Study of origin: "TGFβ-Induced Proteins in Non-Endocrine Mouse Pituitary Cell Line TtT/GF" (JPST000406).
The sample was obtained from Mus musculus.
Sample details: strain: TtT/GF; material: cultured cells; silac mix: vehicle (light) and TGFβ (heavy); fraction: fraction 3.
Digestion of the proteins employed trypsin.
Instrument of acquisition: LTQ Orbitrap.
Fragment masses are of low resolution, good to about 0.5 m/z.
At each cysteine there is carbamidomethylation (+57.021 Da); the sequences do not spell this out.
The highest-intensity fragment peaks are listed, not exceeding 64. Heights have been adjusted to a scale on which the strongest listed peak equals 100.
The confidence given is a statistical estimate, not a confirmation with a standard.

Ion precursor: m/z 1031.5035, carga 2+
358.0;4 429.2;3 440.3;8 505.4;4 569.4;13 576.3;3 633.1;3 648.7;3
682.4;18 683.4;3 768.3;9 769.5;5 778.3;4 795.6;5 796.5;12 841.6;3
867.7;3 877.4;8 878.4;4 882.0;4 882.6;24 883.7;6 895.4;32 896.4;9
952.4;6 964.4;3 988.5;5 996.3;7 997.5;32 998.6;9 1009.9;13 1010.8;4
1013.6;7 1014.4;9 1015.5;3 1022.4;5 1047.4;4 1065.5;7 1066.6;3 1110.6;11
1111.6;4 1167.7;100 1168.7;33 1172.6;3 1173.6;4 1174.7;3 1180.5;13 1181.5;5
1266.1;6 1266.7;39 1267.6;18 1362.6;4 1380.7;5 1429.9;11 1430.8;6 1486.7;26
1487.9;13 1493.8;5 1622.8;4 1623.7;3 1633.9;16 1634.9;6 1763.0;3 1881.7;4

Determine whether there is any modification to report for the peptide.
Yes, the peptide is modified: a heavy SILAC label on R18.

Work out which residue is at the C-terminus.
Arginine (R)

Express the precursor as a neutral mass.
Subtract 1.00728 from the m/z and multiply the result by 2: 2060.992 Da.

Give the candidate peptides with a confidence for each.
APMEFGYVGIDSILEQMR(+6) (prob. 99%)

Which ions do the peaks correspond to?
| m/z | ion |
|---|---|
| 440.3 | y3 |
| 569.4 | y4 |
| 682.4 | y5 |
| 795.6 | y6 |
| 882.6 | y7 |
| 997.5 | y8 |
| 1110.6 | y9 |
| 1167.7 | y10 |
| 1266.7 | y11 |
| 1429.9 | y12 |
| 1486.7 | y13 |
| 1633.9 | y14 |
| 1763.0 | y15 |
| 882.0 | y15^2+ |
| 996.3 | y17^2+ |
| 429.2 | b4 |
| 576.3 | b5 |
| 796.5 | b7 |
| 895.4 | b8 |
| 952.4 | b9 |
| 1065.5 | b10 |
| 1180.5 | b11 |
| 1380.7 | b13 |
| 1493.8 | b14 |
| 1622.8 | b15 |
| 778.3 | b7-H2O |
| 877.4 | b8-H2O |
| 1047.4 | b10-H2O |
| 768.3 | a7 |
| 683.4 | y5 isotope |
| 883.7 | y7 isotope |
| 896.4 | b8 isotope |
| 998.6 | y8 isotope |
| 1066.6 | b10 isotope |
| 1111.6 | y9 isotope |
| 1168.7 | y10 isotope |
| 1181.5 | b11 isotope |
| 1430.8 | y12 isotope |
| 1487.9 | y13 isotope |
| 1623.7 | b15 isotope |
| 1634.9 | y14 isotope |

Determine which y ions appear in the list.
y3, y4, y5, y6, y7, y8, y9, y10, y11, y12, y13, y14, y15 and y17.

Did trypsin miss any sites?
No.

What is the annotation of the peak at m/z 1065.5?
The annotation at m/z 1065.5 is b10, which stands for the first 10 residues (APMEFGYVGI), charge 1+.

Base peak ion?
What appears at m/z 1167.7 is y10, namely the last 10 residues (GIDSILEQMR), charge 1+.